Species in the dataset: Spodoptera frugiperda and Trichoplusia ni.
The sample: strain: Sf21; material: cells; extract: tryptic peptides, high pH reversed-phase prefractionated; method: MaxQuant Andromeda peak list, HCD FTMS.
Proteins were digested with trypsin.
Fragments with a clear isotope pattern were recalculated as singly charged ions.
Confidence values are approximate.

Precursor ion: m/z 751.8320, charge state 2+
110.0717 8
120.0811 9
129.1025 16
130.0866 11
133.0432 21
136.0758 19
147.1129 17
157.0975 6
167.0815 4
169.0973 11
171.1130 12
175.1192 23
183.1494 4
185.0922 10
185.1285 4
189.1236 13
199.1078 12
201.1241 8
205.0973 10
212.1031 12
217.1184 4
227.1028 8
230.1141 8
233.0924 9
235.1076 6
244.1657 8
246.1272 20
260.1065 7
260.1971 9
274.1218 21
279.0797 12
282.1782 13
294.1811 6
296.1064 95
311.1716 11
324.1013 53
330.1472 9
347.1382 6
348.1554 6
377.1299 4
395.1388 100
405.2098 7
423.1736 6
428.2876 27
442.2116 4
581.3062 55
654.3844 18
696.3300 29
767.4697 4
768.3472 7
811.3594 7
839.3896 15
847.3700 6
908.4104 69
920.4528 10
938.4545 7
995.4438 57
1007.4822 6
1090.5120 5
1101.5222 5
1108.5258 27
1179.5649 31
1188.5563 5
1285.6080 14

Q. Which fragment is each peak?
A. 175.1192 (y1); 581.3062 (y5); 696.3300 (y6); 811.3594 (y7); 908.4104 (y8); 995.4438 (y9); 1108.5258 (y10); 1179.5649 (y11); 324.1013 (b2); 395.1388 (b3); 1090.5120 (y10-H2O); 377.1299 (b3-H2O); 133.0432 (a1); 296.1064 (a2); 157.0975 (internal SP-CO); 167.0815 (internal SP-H2O); 185.0922 (internal SP); 185.1285 (internal AL); 201.1241 (internal LS); 235.1076 (internal YA); 120.0811 (imm(F)); 136.0758 (imm(Y))

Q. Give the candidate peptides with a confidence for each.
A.
1. C[Carbamidomethyl]YALSPDDGTTFR [0.99]

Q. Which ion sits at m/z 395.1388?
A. The ion observed at m/z 395.1388 is b3. It represents the first 3 residues (CYA), charge 1+.

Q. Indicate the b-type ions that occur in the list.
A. b2 and b3.